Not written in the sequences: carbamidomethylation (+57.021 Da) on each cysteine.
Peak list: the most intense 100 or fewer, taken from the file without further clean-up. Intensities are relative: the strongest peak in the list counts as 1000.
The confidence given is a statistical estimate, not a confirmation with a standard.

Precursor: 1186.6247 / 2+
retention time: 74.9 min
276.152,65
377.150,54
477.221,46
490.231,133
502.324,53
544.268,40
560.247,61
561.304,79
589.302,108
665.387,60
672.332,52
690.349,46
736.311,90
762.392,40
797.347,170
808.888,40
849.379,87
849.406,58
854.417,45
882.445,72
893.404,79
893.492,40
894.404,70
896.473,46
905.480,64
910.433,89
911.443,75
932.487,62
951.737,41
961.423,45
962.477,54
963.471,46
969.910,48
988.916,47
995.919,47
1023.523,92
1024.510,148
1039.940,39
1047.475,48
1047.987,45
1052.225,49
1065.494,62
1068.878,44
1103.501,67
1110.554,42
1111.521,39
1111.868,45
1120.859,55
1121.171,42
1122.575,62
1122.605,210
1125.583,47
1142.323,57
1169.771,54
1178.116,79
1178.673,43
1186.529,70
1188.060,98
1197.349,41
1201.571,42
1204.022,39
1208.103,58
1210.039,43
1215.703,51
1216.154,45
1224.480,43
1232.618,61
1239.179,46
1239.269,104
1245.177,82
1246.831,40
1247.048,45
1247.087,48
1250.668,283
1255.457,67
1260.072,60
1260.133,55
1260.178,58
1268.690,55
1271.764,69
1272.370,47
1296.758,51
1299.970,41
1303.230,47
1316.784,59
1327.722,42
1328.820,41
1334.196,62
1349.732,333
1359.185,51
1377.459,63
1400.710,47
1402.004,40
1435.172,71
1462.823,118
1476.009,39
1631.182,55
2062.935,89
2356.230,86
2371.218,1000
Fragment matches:
276.152: y2 +EK
502.324: y4 +LL
665.387: y5 +Y
1122.605: y9
1250.668: y11 +GA
1349.732: y12 +V
1462.823: y13 +I
490.231: b4
589.302: b5 +V
690.349: b6 +T
910.433: b8 +GY
1023.523: b9 +I
1122.575: b10 +V
672.332: b6-H2O
893.404: b8-NH3
1232.618: b12-H2O
561.304: a5
1178.116: precursor-NH3++
377.150: NFD internal
894.404: b8-NH3 M+1
911.443: b8 M+1
Best candidate: INFDVTGYIVGANIETYLLEK (confidence 99%)
Modified residues: none; Elemental formula: C110H170N24O34; Matched intensity: 29%

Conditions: Sample origin: Homo sapiens. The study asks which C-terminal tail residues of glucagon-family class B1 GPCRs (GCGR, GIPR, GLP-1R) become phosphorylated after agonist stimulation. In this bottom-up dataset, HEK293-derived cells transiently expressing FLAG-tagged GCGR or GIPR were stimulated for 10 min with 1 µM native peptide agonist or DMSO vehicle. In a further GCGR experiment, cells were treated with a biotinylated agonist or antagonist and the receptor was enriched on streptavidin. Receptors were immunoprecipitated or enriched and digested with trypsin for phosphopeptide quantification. Recorded for this sample: strain: FreeStyle 293-F; material: cells; treatment: vehicle (DMSO); time: 10 min. The digesting enzyme was trypsin.